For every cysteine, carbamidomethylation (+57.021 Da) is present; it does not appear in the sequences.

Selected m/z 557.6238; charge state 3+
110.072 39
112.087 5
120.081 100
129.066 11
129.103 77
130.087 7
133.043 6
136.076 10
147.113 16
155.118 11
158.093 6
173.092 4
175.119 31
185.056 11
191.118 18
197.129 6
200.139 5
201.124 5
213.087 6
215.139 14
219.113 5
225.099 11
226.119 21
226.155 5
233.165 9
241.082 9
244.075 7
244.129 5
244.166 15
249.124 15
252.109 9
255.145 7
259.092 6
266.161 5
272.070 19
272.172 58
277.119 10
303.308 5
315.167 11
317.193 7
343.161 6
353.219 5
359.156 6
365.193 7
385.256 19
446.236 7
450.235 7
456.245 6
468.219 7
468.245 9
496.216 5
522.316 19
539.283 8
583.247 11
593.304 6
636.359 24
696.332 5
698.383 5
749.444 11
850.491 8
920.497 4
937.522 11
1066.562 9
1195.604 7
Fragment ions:
120.081  immonium F
272.172  y2
110.072  immonium H
175.119  y1
636.359  y5
522.316  y4
385.256  y3
191.118  internal AF-CO
249.124  internal FE-CO
215.139  internal TL
937.522  y8
749.444  y6
277.119  internal FE
241.082  internal EE-H2O
252.109  internal NH
1066.562  y9
850.491  y7
255.145  y2-NH3
1195.604  y10
365.193  internal LNH
259.092  internal EE
197.129  internal TL-H2O
359.156  b6-NH3²⁺
158.093  y1-NH3
219.113  internal AF
112.087  immonium R-NH3
200.139  b2
920.497  y8-NH3
Matches:
1. KAFEEESTLNHIPR 99%
Precursor error: +4.3 ppm; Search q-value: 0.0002; Protein match: Chitinase-like protein 4 (Chil4, Q91Z98); Taxon: Mus musculus; Neutral mass: 1669.850 Da; Order taken from the database: K1-A2, F3-E4

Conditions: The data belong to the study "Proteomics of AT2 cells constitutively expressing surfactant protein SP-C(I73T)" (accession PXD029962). The biological source of the sample is Mus musculus. Sample conditions: strain: C57BL/6J; material: isolated lung alveolar type 2 cells; genotype: Sftpc I73T knock-in with Emc3 deletion in AT2 cells (I73T/CreERT;Emc3 flox/flox). Digestion protease: trypsin. Acquisition details: instrument Q Exactive HF, fragmentation HCD.